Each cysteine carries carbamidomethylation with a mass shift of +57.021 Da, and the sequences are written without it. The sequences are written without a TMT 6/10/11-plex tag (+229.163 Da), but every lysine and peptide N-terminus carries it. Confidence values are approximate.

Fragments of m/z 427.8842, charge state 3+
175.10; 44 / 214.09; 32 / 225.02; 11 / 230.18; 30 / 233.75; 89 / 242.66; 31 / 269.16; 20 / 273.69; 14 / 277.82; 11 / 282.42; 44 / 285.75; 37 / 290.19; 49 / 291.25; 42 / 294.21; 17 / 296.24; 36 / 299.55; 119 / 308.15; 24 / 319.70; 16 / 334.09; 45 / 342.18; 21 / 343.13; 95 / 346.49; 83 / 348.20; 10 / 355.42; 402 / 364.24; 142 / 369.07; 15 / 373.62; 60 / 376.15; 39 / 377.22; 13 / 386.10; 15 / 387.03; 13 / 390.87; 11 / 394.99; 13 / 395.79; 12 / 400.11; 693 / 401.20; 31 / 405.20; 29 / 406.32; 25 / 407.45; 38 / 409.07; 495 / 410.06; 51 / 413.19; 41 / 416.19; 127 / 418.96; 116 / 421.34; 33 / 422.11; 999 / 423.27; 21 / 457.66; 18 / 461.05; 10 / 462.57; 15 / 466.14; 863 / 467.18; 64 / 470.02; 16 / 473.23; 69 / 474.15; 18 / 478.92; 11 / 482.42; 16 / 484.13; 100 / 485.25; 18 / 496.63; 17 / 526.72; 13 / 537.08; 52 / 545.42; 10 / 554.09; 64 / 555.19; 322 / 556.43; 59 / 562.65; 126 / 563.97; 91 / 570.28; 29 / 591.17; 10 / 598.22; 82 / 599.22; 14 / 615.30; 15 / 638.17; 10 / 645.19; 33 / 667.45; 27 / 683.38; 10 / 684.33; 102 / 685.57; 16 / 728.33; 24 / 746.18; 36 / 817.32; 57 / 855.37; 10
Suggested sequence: IPDENGHDR 99%
Mods: only the fixed ones; Formula: C50[13C]4H85N16[15N]O19; Calculated mass: 1280.6312 Da; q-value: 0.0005; Protein match: Ankyrin-2 (Ank2, Q8C8R3); Location: 3503-3511; Taxon: Mus musculus; Neutral mass: 1280.631 Da; Stretches of unproven order: P2-D3, G6-H7
Fragment assignments: 175.10 -> y_1+ | 290.19 -> y_2+ | 484.13 -> y_4+ | 242.66 -> y_4++ | 598.22 -> y_5+ | 299.55 -> y_5++ | 364.24 -> y_6++ | 343.13 -> b_1+ | 555.19 -> b_3+ | 684.33 -> b_4+ | 400.11 -> b_5++ | 409.07 -> y_3-H2O+ | 233.75 -> y_4-H2O++ | 485.25 -> y_4+ isotope | 599.22 -> y_5+ isotope

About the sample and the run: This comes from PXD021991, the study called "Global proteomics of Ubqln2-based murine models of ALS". The study covers Homo sapiens and Mus musculus. Conditions of this sample: material: hippocampus; tmt channels: Ubqln2 knockout and wild type littermates mixed; method: TMT10-plex SPS-MS3, Orbitrap Fusion; fraction: 6. For digestion, trypsin was used. For these spectra the fragmentation method was CID. Fragment tolerance: 0.5 m/z.